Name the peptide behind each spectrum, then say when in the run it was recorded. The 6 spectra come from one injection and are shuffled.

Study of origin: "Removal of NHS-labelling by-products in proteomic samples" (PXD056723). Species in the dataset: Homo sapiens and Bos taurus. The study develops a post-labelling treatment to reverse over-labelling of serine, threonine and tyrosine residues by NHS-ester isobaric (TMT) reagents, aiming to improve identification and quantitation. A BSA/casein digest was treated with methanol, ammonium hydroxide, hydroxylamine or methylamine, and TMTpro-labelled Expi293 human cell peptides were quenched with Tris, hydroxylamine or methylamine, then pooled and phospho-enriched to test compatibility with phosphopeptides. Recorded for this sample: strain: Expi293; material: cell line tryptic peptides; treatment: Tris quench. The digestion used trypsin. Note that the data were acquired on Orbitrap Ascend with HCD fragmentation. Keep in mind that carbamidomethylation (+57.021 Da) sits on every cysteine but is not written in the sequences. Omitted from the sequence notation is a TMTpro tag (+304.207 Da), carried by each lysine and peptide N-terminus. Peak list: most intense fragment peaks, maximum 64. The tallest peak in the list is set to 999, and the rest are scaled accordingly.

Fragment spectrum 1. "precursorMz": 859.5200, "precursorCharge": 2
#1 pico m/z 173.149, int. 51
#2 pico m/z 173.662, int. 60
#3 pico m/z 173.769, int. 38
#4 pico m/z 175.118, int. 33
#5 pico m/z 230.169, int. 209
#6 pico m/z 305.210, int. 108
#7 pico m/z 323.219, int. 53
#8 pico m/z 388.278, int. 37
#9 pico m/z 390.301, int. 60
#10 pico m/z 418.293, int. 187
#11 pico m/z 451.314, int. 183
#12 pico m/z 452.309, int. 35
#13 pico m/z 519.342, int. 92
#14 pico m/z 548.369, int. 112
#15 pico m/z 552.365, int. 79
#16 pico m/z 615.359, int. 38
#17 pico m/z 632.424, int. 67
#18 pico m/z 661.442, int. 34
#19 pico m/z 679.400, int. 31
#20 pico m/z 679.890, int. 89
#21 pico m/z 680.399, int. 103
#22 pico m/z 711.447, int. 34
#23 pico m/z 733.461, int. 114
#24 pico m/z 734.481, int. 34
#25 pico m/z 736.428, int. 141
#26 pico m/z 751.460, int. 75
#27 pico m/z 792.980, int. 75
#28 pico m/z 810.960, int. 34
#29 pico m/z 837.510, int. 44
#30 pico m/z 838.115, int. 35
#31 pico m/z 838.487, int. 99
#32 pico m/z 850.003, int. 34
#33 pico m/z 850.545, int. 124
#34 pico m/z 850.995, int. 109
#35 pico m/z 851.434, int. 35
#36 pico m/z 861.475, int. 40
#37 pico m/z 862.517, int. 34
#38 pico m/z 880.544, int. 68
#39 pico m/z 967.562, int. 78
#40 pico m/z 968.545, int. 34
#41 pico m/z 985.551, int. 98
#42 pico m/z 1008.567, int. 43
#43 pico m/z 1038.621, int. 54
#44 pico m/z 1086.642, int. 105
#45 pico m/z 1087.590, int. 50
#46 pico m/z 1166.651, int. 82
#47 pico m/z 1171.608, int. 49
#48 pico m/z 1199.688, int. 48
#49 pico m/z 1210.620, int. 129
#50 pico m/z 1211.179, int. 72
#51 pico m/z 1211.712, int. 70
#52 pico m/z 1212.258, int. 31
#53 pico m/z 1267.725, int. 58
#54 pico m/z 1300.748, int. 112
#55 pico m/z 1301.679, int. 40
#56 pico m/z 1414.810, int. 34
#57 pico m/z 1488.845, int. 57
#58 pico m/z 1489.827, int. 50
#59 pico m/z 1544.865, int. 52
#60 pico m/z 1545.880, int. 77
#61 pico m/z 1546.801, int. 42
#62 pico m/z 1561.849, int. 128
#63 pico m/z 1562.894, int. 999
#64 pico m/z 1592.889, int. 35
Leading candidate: LTLTFSAQTK, fairly confident, 90%
Explained peaks:
intact tag: 305.210
a1: 390.301
b1: 418.293
y1: 451.314
b2: 519.342
y2: 552.365
b3: 632.424
y4-H2O: 733.461
y4: 751.460
y5: 838.487
precursor-NH3(2+): 850.995
b5-H2O: 862.517
b5: 880.544
b6: 967.562
y6-NH3: 968.545
y6: 985.551
b7: 1038.621
b8: 1166.651
y8: 1199.688
b9: 1267.725
y9: 1300.748
RT: 64.8 min

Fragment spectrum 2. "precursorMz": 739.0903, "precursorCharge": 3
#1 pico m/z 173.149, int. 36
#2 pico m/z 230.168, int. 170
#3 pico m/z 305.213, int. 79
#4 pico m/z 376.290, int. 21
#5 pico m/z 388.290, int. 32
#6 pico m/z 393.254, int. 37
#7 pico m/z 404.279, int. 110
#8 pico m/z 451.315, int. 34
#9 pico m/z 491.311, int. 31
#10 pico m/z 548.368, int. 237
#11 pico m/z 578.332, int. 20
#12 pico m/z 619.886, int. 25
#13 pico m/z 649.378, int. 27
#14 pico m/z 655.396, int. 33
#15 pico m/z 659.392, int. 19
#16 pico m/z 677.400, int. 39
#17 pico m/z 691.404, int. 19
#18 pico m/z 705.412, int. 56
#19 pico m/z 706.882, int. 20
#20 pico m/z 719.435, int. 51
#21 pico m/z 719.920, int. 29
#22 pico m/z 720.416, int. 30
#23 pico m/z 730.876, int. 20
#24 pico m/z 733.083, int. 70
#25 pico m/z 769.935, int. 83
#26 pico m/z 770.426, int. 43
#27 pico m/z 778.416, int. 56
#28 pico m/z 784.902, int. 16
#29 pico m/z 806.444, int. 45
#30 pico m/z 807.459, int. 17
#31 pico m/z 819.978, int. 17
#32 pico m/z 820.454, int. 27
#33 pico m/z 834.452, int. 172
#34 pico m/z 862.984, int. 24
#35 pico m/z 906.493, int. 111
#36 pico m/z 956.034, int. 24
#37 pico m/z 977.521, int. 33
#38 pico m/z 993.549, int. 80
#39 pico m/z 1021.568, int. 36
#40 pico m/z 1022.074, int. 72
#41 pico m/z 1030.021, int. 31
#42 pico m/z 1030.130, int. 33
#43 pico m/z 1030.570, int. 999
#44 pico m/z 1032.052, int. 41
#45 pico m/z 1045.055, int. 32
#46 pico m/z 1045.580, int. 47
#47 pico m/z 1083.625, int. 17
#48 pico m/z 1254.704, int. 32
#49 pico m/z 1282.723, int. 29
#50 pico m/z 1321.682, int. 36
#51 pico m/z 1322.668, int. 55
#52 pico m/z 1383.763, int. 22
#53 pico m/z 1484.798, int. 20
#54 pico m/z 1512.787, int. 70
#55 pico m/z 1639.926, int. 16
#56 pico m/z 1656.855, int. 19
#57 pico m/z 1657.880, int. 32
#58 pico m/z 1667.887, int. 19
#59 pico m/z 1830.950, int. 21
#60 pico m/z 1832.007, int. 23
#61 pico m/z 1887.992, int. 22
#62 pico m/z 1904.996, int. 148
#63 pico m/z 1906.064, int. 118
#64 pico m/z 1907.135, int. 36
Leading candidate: VSSAEGAAKEEPK, confident, 99%
Explained peaks:
intact tag: 305.213
a1: 376.290
b1: 404.279
y1: 451.315
b2: 491.311
y2: 548.368
b3: 578.332
y5(2+): 619.886
b4: 649.378
y6(2+): 655.396
y3-H2O: 659.392
y3: 677.400
b9(2+): 705.412
y8(2+): 719.435
precursor-H2O(3+): 733.083
b10(2+): 769.935
b5: 778.416
y4: 806.444
b11(2+): 834.452
y11(2+): 862.984
b7: 906.493
b8: 977.521
b11: 1667.887
RT: 37.0 min

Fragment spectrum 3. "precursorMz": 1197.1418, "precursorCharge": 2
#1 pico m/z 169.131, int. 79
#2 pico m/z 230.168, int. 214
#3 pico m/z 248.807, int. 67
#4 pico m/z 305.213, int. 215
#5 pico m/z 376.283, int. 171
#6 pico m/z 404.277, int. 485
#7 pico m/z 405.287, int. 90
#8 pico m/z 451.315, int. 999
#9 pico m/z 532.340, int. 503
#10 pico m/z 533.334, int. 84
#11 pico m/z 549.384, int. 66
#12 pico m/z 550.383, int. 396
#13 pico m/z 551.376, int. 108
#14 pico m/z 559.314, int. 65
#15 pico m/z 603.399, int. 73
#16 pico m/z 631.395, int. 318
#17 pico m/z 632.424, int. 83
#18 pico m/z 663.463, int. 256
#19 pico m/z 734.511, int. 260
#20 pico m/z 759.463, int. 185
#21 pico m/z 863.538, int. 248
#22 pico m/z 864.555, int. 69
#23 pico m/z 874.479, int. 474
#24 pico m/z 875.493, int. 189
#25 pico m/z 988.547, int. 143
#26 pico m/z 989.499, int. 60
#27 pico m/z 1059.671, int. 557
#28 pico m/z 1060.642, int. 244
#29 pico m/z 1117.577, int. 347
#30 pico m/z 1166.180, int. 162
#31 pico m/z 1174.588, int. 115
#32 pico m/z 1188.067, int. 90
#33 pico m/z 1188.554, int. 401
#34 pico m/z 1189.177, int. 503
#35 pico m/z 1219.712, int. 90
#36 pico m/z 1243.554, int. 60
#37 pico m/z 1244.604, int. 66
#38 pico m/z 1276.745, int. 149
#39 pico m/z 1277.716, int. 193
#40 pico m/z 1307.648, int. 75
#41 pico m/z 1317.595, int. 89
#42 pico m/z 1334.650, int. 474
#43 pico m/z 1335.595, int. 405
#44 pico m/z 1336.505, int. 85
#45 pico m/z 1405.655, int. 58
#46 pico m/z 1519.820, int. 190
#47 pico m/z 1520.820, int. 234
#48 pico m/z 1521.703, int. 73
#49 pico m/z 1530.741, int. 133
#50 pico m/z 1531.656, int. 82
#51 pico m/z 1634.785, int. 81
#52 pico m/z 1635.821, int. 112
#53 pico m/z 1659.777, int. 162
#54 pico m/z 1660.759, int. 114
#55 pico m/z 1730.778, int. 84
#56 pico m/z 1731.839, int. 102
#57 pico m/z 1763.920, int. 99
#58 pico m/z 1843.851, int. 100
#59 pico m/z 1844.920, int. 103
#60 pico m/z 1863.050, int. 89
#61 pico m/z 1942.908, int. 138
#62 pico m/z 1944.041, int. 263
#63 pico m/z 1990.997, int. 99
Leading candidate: VQVQDNEGCPVEALVK, confident, 99%
Explained peaks:
intact tag: 305.213
a1: 376.283
b1: 404.277
y1: 451.315
b2: 532.340
y2: 550.383
a3: 603.399
b3: 631.395
y3: 663.463
y4: 734.511
b4: 759.463
y5: 863.538
b5: 874.479
b6: 988.547
y7: 1059.671
b7: 1117.577
b8: 1174.588
y8: 1219.712
y9: 1276.745
b9-NH3: 1317.595
b9: 1334.650
y11: 1519.820
y11 iso1: 1520.820
b11: 1530.741
b12: 1659.777
y14-NH3: 1844.920
RT: 60.3 min

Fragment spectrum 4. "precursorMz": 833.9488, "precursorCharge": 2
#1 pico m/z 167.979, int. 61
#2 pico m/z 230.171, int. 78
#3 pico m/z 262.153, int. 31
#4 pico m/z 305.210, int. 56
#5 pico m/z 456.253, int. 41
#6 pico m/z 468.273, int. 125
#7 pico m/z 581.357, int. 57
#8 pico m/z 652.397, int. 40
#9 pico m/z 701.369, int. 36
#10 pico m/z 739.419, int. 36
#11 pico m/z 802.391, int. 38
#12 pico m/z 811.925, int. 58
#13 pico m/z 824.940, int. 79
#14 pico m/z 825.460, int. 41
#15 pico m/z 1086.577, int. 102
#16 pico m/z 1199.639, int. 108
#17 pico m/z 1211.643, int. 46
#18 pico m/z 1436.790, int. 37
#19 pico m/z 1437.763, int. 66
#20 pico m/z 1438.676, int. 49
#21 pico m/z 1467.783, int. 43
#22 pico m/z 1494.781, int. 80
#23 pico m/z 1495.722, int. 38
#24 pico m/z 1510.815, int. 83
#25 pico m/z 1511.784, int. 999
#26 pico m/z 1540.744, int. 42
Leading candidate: YIASVQGSTPSPR, confident, 99%
Explained peaks:
intact tag: 305.210
y4: 456.253
b1: 468.273
b2: 581.357
b3: 652.397
y7: 701.369
b4: 739.419
precursor-H2O(2+): 824.940
precursor-NH3(2+): 825.460
y12: 1199.639
b9: 1211.643
RT: 42.2 min

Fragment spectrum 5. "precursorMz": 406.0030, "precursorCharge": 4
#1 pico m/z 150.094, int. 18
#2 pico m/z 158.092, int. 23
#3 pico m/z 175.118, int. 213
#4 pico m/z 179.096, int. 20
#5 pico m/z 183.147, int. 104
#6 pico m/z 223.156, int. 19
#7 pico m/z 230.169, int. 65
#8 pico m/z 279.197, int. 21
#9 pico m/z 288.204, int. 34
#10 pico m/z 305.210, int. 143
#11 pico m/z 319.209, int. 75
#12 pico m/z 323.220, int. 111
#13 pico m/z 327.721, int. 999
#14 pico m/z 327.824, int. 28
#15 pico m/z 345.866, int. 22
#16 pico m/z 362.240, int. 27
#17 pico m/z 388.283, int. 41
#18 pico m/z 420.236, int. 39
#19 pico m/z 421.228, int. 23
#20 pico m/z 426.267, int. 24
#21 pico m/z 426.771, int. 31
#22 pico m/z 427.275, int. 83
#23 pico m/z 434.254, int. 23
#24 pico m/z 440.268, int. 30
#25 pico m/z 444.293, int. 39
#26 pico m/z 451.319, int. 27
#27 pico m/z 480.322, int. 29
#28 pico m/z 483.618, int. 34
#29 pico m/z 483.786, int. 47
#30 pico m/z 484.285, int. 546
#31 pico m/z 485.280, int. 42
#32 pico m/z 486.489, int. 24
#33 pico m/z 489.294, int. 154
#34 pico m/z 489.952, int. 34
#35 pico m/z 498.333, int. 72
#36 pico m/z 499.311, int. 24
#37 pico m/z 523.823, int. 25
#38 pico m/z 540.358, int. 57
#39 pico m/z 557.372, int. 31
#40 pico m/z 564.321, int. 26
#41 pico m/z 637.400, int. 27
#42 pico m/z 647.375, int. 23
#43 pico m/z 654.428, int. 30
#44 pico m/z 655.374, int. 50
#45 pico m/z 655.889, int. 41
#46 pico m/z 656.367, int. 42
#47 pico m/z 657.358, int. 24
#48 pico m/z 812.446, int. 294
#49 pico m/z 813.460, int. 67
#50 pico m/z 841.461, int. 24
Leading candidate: DKDPILRR, confident, 99%
Explained peaks:
y1-NH3: 158.092
y1: 175.118
y4(2+): 279.197
intact tag: 305.210
y5-NH3(2+): 319.209
y5(2+): 327.721
b1: 420.236
b2(2+): 426.771
y3-NH3: 427.275
internal-PILR: 480.322
b3(2+): 484.285
y4-NH3: 540.358
RT: 34.9 min

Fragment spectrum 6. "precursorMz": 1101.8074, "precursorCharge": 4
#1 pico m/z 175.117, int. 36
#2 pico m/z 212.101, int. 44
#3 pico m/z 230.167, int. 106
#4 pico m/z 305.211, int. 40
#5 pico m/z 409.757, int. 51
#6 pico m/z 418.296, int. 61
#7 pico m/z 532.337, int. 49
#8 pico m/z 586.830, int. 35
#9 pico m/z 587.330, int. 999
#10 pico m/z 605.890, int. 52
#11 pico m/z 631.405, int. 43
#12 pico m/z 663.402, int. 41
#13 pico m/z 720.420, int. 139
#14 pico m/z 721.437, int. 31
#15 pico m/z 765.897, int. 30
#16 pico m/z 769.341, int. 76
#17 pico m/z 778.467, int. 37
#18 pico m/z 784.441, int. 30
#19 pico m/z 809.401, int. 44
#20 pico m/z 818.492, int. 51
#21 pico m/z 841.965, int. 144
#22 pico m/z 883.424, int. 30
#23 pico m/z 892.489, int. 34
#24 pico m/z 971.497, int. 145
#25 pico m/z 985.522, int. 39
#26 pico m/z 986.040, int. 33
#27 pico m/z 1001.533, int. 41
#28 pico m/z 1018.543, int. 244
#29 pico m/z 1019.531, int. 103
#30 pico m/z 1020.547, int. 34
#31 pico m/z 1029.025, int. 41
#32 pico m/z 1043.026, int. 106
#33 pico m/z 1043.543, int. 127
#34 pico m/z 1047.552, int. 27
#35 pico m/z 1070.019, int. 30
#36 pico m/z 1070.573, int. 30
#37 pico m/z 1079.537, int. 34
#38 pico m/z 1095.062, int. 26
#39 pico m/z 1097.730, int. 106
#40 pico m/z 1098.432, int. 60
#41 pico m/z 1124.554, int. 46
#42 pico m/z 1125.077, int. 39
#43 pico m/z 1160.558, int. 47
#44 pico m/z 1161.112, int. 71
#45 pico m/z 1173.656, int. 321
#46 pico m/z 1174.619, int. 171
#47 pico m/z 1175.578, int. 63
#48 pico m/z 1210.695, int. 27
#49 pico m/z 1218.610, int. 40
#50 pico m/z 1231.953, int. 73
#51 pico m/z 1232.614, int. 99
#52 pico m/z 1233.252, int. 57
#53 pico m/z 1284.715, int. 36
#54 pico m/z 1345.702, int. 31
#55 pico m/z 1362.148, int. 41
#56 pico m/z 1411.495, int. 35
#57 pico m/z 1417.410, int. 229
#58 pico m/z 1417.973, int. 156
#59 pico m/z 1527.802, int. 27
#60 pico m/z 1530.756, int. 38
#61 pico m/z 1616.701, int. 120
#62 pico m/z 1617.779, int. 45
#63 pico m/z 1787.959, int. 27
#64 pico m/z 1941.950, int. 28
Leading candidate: LNVFKNDQDTWDYTNPNLSGQGDPGSNPNKR, confident, 99%
Explained peaks:
y1: 175.117
internal-NP: 212.101
intact tag: 305.211
y4(2+): 409.757
b1: 418.296
b2: 532.337
y8(2+): 587.330
b5(2+): 605.890
b3: 631.405
b7(2+): 720.420
y12(2+): 765.897
b4: 778.467
b8(2+): 784.441
y13(2+): 809.401
b9(2+): 841.965
b10(2+): 892.489
y16(2+): 971.497
b11(2+): 985.522
b12(2+): 1043.026
y19(2+): 1160.558
y8: 1173.656
y10: 1345.702
RT: 60.0 min